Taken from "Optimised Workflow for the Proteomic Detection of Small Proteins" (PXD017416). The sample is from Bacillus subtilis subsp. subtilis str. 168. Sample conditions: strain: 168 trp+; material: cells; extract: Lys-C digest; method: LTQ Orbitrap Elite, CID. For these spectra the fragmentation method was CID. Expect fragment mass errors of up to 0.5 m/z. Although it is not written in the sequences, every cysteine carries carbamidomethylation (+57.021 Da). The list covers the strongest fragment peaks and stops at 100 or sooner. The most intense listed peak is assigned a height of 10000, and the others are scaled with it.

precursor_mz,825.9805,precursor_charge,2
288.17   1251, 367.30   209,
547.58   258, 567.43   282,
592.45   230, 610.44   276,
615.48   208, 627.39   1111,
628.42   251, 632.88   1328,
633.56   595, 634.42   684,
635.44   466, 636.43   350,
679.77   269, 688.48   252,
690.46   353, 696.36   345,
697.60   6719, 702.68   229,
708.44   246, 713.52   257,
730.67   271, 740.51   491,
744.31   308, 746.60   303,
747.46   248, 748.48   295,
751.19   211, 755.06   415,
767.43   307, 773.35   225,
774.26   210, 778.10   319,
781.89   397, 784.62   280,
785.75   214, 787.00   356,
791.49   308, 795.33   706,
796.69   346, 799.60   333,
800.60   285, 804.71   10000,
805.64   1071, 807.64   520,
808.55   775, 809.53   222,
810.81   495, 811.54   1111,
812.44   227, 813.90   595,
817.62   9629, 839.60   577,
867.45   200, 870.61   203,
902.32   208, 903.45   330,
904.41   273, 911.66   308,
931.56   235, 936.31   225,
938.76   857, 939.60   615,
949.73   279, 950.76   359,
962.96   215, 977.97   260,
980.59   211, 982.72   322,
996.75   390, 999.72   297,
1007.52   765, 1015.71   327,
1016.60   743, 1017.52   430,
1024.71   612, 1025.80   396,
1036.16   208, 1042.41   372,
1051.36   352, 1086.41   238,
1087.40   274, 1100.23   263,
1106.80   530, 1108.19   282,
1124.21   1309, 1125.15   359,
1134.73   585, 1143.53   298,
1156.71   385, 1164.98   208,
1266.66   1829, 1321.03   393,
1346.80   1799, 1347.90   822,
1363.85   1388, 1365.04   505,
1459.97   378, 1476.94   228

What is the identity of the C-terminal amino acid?
Arginine, i.e. R.

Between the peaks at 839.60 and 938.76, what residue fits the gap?
Observed difference: 99.16. Matching residue: valine (V). Residue mass: 99.07.

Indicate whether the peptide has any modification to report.
Yes, this peptide carries carbamylation on the N-terminus.

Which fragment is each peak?
y12²⁺ = 697.60; b12-NH3 = 1346.80; b12 = 1363.85; y11²⁺ = 632.88; y2 = 288.17; y5 = 627.39; y8 = 938.76; b12-NH3 M+1 = 1347.90; b9-NH3 = 1007.52; y8 M+1 = 939.60; b9 = 1024.71; y10-NH3 = 1134.73; y7 = 839.60; b12 M+1 = 1365.04; y6 = 740.51; b9 M+1 = 1025.80; b13-NH3 = 1459.97; b6-NH3 = 696.36; b8 = 911.66; y5-NH3 = 610.44; b6 = 713.52; y5 M+1 = 628.42; b13 = 1476.94

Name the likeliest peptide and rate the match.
{"[Carbamyl]-VDELGRVVIPIELR": "fairly confident"}